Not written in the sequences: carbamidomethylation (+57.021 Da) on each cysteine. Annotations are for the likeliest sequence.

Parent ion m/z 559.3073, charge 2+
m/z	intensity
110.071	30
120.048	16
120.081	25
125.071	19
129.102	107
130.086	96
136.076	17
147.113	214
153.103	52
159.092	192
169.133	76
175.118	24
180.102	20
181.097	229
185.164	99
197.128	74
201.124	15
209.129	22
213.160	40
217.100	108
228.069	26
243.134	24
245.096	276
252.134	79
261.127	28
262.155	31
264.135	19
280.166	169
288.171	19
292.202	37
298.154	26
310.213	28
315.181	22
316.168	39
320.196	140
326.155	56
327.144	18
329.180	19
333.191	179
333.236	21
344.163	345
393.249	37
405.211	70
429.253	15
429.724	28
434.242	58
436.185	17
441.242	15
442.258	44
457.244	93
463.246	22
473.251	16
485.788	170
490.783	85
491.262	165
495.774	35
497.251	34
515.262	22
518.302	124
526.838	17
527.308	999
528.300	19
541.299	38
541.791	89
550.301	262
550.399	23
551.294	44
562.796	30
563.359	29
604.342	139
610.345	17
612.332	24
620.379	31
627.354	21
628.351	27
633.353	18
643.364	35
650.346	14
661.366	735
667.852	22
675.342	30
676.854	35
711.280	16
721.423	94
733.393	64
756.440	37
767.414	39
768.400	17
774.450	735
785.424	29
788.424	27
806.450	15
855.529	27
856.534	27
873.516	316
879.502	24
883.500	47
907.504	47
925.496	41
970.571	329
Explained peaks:
* 120.05 = a1+
* 129.10 = y1-H2O+
* 130.09 = y1-NH3+
* 147.11 = y1+
* 159.09 = immonium W
* 169.13 = int. PV-CO
* 181.10 = b2-CH4SO+
* 185.16 = int. VL-CO
* 197.13 = int. PV
* 213.16 = int. VL
* 217.10 = a2+
* 245.10 = b2+
* 280.17 = b3-CH4SO+
* 310.21 = int. PVL
* 315.18 = y2-H2O+
* 316.17 = a3+
* 326.16 = b3-H2O+
* 329.18 = int. GLGT
* 333.19 = y2+
* 344.16 = b3+
* 393.25 = b4-CH4SO+
* 429.25 = a4+
* 434.24 = y3+
* 457.24 = b4+
* 473.25 = y4-H2O+
* 485.79 = y9++
* 491.26 = y4+
* 527.31 = parent-CH4SO++
* 550.30 = parent-H2O++
* 604.34 = y5+
* 620.38 = b7-CH4SO+
* 627.35 = b6+
* 643.36 = y6-H2O+
* 661.37 = y6+
* 721.42 = b8-CH4SO+
* 756.44 = y7-H2O+
* 767.41 = b8-H2O+
* 774.45 = y7+
* 785.42 = b8+
* 873.52 = y8+
* 907.50 = b9-CH4SO+
* 970.57 = y9+
Hits:
* M(+15.99)PVLGLGTWK (confidence 0.99)
Mods: oxidation on M1
Molecular formula: C52H84N12O13S
Calculated mass: 1116.6002 Da
Bonds covered: 9 of 9
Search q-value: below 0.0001

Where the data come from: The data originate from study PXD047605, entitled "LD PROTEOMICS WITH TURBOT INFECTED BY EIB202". The sample originates from Scophthalmus maximus. Experimental condition: material: liver lipid droplets; time: 48 hours post-injection; treatment: PBS injection (control). The proteins underwent trypsin digestion. The mass spectrometer used was Q Exactive HF, with HCD as the fragmentation method.